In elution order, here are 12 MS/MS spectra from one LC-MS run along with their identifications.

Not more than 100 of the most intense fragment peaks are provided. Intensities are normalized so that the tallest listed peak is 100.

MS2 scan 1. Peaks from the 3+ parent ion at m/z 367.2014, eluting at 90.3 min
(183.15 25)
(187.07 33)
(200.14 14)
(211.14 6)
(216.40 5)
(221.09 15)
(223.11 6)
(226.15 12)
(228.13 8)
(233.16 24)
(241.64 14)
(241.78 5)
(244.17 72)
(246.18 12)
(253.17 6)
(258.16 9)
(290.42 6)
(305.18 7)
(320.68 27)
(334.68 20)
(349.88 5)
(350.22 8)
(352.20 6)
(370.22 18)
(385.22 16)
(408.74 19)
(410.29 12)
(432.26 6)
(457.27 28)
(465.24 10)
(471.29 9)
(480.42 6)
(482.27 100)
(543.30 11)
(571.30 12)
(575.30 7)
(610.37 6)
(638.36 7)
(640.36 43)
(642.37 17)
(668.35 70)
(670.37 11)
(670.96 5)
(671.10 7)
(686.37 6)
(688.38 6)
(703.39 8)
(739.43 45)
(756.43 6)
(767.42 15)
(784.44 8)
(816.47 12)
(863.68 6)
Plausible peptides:
#1 DAPIRDWVK: strong
Share of listed intensity explained: 15%; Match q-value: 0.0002; Organism: Chlorobaculum tepidum; Neutral mass: 1098.582 Da
Peak annotations: 187.07 b2; 246.18 y2; 305.18 y7³⁺; 352.20 y5²⁺; 408.74 y6²⁺; 432.26 y3; 457.27 y7²⁺; 686.37 y5-NH3; 703.39 y5; 816.47 y6

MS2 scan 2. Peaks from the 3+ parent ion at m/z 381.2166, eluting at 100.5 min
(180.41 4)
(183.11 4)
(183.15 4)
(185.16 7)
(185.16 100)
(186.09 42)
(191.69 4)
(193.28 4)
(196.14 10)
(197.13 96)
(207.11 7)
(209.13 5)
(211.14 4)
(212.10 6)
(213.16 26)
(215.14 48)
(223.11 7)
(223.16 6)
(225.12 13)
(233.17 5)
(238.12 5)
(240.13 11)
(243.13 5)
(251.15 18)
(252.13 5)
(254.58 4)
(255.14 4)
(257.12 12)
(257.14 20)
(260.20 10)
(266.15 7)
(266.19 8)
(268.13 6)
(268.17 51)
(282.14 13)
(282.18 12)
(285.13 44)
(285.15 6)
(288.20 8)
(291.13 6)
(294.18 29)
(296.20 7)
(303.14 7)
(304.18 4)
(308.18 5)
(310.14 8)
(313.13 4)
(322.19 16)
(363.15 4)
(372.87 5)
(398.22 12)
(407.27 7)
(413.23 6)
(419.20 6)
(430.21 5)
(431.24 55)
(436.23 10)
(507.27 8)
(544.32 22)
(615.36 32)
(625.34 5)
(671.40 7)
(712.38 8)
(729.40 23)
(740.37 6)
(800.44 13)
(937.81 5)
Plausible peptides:
#1 ELVANAIHFK: very strong
Share of listed intensity explained: 32%; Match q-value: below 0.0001; Organism: Chlorobaculum tepidum; Neutral mass: 1140.628 Da
Peak annotations: 215.14 a2; 225.12 b2-H2O; 243.13 b2; 257.12 int ANA; 294.18 y2; 308.18 y5²⁺; 322.19 int AIH; 398.22 int IHF; 413.23 y3-H2O; 431.24 y3; 436.23 int NAIH; 544.32 y4; 615.36 y5; 712.38 y6-NH3; 729.40 y6; 800.44 y7

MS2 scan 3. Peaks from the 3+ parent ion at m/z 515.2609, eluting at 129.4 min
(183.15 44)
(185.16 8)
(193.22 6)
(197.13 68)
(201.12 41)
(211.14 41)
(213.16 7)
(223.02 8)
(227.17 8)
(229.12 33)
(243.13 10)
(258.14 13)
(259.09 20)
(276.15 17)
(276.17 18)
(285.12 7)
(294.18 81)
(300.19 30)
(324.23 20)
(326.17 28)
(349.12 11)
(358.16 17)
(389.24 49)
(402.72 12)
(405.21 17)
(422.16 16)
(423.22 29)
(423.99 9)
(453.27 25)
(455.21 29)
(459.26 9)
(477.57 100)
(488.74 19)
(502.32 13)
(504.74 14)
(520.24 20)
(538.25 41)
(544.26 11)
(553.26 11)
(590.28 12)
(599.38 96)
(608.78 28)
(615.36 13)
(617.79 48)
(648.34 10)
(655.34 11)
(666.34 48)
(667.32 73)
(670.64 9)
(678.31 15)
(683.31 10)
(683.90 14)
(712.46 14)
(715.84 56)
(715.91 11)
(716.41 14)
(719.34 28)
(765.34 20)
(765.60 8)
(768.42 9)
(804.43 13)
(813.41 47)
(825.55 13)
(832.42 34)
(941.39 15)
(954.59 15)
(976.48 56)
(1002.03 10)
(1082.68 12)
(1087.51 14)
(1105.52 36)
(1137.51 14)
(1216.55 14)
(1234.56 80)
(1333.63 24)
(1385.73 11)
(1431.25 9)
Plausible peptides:
#1 LPVEEYFKDEFK: very strong
Share of listed intensity explained: 62%; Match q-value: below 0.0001; Organism: Chlorobaculum tepidum; Neutral mass: 1542.761 Da
Peak annotations: 183.15 a2; 197.13 int PV; 211.14 b2; 229.12 int VE; 259.09 int EE; 276.17 y2-H2O; 294.18 y2; 326.17 int PVE; 358.16 int VEE; 405.21 y3-H2O; 422.16 int EEY; 423.22 y3; 455.21 int PVEE; 477.57 y11³⁺; 488.74 y7²⁺; 520.24 y4-H2O; 538.25 y4; 544.26 y8-H2O²⁺; 553.26 y8²⁺; 608.78 y9-H2O²⁺; 617.79 y9²⁺; 648.34 y5-H2O; 666.34 y5; 667.32 y10²⁺; 715.84 y11²⁺; 765.34 int PVEEYF; 813.41 y6; 976.48 y7; 1087.51 y8-H2O; 1105.52 y8; 1216.55 y9-H2O; 1234.56 y9; 1333.63 y10
Probable second peptide in the scan: ISNM(+15.99)KELLPILEK (3+, m/z 515.30): 201.12 b2; 276.15 y2; 389.24 y3; 502.32 y4; 599.38 y5; 712.46 y6; 719.34 b6; 825.55 y7; 832.42 b7; 954.59 y8; 1082.68 y9

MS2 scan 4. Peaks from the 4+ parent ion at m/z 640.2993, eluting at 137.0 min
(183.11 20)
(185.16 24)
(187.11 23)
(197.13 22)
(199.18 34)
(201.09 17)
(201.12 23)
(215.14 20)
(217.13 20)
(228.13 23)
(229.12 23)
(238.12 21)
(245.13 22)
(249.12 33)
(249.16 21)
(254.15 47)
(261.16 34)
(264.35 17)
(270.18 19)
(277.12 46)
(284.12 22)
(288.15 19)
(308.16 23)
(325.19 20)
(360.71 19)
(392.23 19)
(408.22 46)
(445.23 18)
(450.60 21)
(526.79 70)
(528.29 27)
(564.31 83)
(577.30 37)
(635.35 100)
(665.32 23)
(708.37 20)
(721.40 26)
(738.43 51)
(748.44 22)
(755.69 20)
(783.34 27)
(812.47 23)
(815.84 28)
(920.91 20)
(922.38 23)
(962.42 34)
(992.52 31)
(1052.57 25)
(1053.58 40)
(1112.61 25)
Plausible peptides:
#1 GAFESGM(+15.99)TSAHHYPGTYLAGVFNK: strong
Share of listed intensity explained: 26%; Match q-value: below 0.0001; Organism: Chlorobaculum tepidum; Neutral mass: 2557.168 Da
Peak annotations: 228.13 int AGV; 254.15 y4²⁺; 261.16 y2; 408.22 y3; 564.31 y5; 635.35 y6; 748.44 y7; 962.42 b18²⁺

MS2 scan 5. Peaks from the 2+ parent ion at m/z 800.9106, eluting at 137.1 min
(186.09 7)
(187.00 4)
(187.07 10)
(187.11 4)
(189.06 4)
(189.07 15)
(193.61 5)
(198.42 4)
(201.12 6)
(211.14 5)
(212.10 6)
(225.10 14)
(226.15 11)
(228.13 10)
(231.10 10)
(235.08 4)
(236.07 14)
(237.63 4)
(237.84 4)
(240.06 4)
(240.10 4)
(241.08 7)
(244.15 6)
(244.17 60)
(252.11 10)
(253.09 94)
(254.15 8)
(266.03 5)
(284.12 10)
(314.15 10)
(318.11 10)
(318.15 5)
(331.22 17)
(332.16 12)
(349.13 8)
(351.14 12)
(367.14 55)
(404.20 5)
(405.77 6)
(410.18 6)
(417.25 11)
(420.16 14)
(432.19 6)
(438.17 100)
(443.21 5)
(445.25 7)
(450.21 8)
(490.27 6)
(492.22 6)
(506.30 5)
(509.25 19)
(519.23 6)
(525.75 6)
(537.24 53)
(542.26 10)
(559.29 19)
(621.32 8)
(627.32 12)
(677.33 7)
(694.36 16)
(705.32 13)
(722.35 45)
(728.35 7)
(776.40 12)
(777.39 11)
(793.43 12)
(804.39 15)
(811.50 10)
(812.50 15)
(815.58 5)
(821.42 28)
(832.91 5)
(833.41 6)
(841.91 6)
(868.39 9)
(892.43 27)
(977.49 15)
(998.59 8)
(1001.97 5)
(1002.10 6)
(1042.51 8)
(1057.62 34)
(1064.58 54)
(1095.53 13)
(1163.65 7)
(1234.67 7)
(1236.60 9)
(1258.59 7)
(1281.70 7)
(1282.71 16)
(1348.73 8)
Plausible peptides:
#1 DHNAVPSFLNYVPK: very strong
Share of listed intensity explained: 54%; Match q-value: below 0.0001; Organism: Chlorobaculum tepidum; Neutral mass: 1599.807 Da
Peak annotations: 186.09 int NA; 225.10 a2; 226.15 y2-H2O; 228.13 int LN; 235.08 b2-H2O; 244.17 y2; 252.11 int HN; 253.09 b2; 314.15 int PSF-H2O; 332.16 int PSF; 349.13 b3-H2O; 367.14 b3; 410.18 a4; 420.16 b4-H2O; 438.17 b4; 445.25 int PSFL; 490.27 int LNYV; 506.30 y4; 509.25 a5; 519.23 b5-H2O; 537.24 b5; 559.29 int PSFLN; 722.35 int PSFLNY; 868.39 b8; 1064.58 y9; 1095.53 b10; 1163.65 y10; 1258.59 b11; 1348.73 y12
Probable second peptide in the scan: LGM(+15.99)NIPLIIGGATTSK (2+, m/z 801.45): 318.15 b3; 432.19 b4; 621.32 y7; 1057.62 y11

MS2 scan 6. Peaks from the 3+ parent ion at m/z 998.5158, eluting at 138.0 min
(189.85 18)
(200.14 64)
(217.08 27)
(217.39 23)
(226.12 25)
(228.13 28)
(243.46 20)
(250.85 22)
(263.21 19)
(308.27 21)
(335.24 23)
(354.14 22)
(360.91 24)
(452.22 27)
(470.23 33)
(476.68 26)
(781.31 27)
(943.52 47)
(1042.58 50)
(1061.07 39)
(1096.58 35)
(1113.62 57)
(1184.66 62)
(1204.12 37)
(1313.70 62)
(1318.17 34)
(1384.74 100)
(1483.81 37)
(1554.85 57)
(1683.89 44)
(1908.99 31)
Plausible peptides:
#1 LGTSEVESALVSHEAVAEAAVVSRPDEIK: strong
Share of listed intensity explained: 62%; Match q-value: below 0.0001; Organism: Chlorobaculum tepidum; Neutral mass: 2992.526 Da
Peak annotations: 217.08 int SE; 354.14 int SHE; 470.23 b5-H2O; 943.52 y8; 1042.58 y9; 1096.58 y10-NH3; 1113.62 y10; 1184.66 y11; 1204.12 y23²⁺; 1313.70 y12; 1318.17 y25²⁺; 1384.74 y13; 1483.81 y14; 1554.85 y15; 1683.89 y16

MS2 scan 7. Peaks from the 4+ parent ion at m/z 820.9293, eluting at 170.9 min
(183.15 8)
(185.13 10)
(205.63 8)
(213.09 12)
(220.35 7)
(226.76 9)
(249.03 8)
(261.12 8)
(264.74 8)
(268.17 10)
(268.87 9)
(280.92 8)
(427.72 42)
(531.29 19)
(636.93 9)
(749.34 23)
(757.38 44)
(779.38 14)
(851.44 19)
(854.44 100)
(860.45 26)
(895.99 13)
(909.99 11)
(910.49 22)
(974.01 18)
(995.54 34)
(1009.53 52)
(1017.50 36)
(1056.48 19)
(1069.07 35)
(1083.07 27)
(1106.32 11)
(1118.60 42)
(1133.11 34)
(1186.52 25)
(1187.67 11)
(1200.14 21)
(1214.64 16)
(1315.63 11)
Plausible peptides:
#1 RMAQFDYLINRPLTVQAFVYPPEAGQQK: strong
Share of listed intensity explained: 53%; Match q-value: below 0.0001; Organism: Chlorobaculum tepidum; Neutral mass: 3279.688 Da
Peak annotations: 261.12 int YP; 427.72 y8²⁺; 531.29 y5; 749.34 b6; 757.38 y7; 851.44 b14-H2O²⁺; 854.44 y8; 860.45 b14²⁺; 909.99 b15²⁺; 910.49 b15²⁺ 13C; 974.01 b16²⁺; 1009.53 b17²⁺; 1017.50 y9; 1083.07 b18²⁺

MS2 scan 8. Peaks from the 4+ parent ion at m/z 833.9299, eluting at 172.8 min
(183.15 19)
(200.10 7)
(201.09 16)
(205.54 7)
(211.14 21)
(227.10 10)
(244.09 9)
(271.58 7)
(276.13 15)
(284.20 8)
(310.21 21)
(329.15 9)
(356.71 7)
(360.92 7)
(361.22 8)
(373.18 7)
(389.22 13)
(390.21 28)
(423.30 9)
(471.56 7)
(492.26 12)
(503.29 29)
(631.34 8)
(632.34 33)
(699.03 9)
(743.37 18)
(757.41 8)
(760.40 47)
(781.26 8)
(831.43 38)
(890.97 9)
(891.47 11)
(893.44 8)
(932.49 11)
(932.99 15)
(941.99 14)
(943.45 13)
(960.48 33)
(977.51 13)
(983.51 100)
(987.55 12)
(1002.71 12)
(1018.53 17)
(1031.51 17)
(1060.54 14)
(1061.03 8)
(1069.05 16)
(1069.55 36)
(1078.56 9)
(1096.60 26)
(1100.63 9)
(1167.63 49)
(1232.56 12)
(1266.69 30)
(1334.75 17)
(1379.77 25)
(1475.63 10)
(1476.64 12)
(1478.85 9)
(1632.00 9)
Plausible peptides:
#1 FGALLEKLDIPHPEYGTATTFAEAQEITNR: strong
Share of listed intensity explained: 53%; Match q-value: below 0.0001; Organism: Chlorobaculum tepidum; Neutral mass: 3331.690 Da
Peak annotations: 183.15 int IP-CO; 200.10 int AQ; 201.09 int AE; 211.14 int IP; 227.10 int PE; 276.13 b3; 329.15 int EAQ; 361.22 a4; 373.18 y3-NH3; 389.22 b4; 390.21 y3; 503.29 y4; 631.34 b6; 632.34 y5; 743.37 y6-NH3; 760.40 y6; 831.43 y7; 890.97 b16²⁺; 891.47 b16²⁺ 13C; 932.49 b17-H2O²⁺; 932.99 b17-NH3²⁺; 943.45 y8-NH3; 960.48 y8; 987.55 b9; 1018.53 b19-H2O²⁺; 1031.51 y9; 1069.05 b20-H2O²⁺; 1069.55 b20-NH3²⁺; 1100.63 b10; 1334.75 b12

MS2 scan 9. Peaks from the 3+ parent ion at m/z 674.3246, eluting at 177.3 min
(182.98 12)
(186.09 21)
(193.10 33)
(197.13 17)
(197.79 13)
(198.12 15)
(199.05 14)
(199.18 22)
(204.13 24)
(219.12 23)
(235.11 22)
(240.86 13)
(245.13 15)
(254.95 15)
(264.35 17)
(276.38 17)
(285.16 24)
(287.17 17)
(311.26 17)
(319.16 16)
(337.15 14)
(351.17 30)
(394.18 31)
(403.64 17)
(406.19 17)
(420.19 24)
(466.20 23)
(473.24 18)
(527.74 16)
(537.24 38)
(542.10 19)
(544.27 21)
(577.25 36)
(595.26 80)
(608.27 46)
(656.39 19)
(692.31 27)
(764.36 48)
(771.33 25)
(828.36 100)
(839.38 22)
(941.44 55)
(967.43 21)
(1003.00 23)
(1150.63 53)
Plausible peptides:
#1 M(+15.99)VFSNPFQLIGYAADM(+15.99)GK: very strong
Share of listed intensity explained: 61%; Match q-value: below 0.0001; Organism: Chlorobaculum tepidum; Neutral mass: 2019.952 Da
Peak annotations: 204.13 y2; 219.12 a2; 235.11 int FS; 245.13 int PF; 287.17 y3-CH4SO; 351.17 y3; 394.18 b3; 466.20 y4; 473.24 y5-CH4SO; 537.24 y5; 544.27 y6-CH4SO; 577.25 b5-H2O; 595.26 b5; 608.27 y6; 692.31 b6; 764.36 y8-CH4SO; 771.33 y7; 828.36 y8; 839.38 b7; 941.44 y9; 967.43 b8

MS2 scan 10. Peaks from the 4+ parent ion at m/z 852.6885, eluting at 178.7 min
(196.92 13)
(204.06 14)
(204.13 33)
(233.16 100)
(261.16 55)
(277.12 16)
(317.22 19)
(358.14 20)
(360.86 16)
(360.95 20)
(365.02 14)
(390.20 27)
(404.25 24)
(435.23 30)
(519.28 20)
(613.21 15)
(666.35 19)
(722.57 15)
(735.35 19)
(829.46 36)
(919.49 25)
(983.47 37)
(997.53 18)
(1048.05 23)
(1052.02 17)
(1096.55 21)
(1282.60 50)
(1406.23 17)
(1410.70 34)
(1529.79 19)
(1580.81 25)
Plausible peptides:
#1 QGKPSAFLPAMADTGLLEAVKGELTFNGEPYR: strong
Share of listed intensity explained: 33%; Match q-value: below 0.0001; Organism: Chlorobaculum tepidum; Neutral mass: 3406.725 Da
Peak annotations: 435.23 y3; 735.35 y6; 829.46 b8; 983.47 y8; 997.53 b10; 1096.55 y9; 1282.60 y11; 1410.70 y12; 1580.81 y14
Probable second peptide in the scan: IFEVM(+15.99)VEGHWETVGM(+15.99)LFDSLGK (3+, m/z 852.74): 204.13 y2; 261.16 b2; 317.22 y3; 390.20 b3; 404.25 y4; 519.28 y5; 666.35 y6

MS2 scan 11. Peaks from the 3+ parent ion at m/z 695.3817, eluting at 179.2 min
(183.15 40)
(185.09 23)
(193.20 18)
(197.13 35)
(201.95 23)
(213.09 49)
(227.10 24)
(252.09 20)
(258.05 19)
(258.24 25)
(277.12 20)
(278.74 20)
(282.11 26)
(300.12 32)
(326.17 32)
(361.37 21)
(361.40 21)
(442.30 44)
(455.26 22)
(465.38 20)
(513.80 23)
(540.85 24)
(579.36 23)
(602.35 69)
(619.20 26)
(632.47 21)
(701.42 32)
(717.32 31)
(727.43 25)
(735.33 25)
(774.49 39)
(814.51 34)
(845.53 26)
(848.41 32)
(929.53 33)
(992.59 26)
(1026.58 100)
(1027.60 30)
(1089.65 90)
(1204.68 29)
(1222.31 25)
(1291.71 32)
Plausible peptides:
#1 YGGSLAGELPLPDLVLIDGGK: strong
Share of listed intensity explained: 31%; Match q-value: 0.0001; Organism: Chlorobaculum tepidum; Neutral mass: 2083.123 Da
Peak annotations: 326.17 int LPD; 513.80 y10²⁺; 602.35 y6; 701.42 y7; 717.32 b8-H2O; 735.33 b8; 814.51 y8; 848.41 b9; 929.53 y9; 1026.58 y10

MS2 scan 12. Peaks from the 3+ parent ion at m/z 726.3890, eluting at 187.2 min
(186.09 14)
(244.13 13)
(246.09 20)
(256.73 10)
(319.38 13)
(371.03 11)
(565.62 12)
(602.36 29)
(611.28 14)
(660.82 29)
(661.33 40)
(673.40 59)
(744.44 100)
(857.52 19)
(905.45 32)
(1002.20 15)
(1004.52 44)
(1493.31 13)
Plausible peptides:
#1 VPLFGNYNVMNALAATAAAIR: strong
Share of listed intensity explained: 68%; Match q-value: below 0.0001; Organism: Chlorobaculum tepidum; Neutral mass: 2176.145 Da
Peak annotations: 186.09 int NA; 244.13 int AAT; 246.09 int MN; 602.36 y6; 673.40 y7; 744.44 y8; 857.52 y9; 905.45 b8; 1004.52 b9

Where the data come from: Species: Chlorobaculum tepidum TLS. Sample conditions: material: whole cell lysate; time: 40 hours post incubation. Proteins were proteolysed with trypsin. Fragmented using HCD.